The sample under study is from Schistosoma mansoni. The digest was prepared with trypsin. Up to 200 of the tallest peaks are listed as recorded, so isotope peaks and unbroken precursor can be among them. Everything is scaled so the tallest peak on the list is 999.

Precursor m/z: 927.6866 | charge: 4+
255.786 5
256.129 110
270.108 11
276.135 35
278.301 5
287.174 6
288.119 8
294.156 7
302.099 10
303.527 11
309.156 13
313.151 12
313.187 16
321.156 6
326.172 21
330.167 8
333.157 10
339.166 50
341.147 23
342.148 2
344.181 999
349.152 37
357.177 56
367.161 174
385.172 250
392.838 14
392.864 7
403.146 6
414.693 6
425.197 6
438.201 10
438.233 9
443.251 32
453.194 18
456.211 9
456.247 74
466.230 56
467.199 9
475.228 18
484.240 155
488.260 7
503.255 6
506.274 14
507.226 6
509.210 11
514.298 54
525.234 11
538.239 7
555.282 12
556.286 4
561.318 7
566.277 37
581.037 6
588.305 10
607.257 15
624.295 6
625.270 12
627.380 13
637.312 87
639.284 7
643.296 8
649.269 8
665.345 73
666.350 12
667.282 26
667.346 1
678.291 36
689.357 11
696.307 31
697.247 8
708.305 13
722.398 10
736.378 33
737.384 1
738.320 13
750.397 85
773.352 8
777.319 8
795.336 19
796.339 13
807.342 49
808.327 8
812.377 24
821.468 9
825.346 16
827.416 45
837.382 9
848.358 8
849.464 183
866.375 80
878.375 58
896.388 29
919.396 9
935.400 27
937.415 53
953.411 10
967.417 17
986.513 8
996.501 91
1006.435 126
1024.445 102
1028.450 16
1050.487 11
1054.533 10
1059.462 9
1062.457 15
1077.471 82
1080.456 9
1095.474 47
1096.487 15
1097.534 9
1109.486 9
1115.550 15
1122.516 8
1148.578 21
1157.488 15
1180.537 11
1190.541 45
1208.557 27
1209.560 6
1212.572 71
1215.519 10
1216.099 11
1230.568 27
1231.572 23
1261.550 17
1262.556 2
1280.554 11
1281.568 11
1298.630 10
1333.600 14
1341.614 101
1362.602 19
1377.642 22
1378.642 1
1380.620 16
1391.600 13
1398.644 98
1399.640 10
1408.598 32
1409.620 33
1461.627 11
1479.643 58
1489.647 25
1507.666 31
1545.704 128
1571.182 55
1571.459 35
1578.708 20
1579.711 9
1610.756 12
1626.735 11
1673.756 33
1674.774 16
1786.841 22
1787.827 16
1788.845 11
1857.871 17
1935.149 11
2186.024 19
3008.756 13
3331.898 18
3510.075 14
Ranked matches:
- IAPSHMLVM(ox)TDEGFQIAGAAEGGGHSAASAPGTEVPVE (highly likely, 90%)
Modifications: oxidation on M9 | Chemical formula: C158H247N43O56S2 | Theoretical neutral mass: 3706.7243 Da | Mass error: -1.9 ppm | Matched intensity: 53% | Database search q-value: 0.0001 | Measured neutral mass: 3706.717 Da
Peak identities:
256.13,internal-APS
270.11,internal-GTE-H2O
276.14,internal-FQ
288.12,internal-GTE
302.10,internal-DEG
313.15,internal-SAPG
313.19,internal-QIA
326.17,y(3)-H2O
330.17,internal-TEV
333.16,internal-GFQ
344.18,y(3)
385.17,internal-PGTE
403.15,internal-TDEG
443.25,y(4)
453.19,internal-PSHM
484.24,internal-PGTEV
488.26,b(5)-H2O
506.27,b(5)
566.28,internal-PSHML
637.31,b(6)
665.35,internal-PSHMLV
666.35,internal-PSHMLV 13C
722.40,a(7)
750.40,b(7)
773.35,b(14)(2+)
821.47,a(8)
827.42,y(8)
837.38,b(15)(2+)
849.46,b(8)
996.50,b(9)
1097.53,b(10)
1148.58,b(11)-CH4SO
1212.57,b(11)
1341.61,b(12)
1380.62,b(13)-H2O
1398.64,b(13)
1399.64,b(13) 13C
1545.70,b(14)
1673.76,b(15)
1786.84,b(16)
1857.87,b(17)
2186.02,b(21)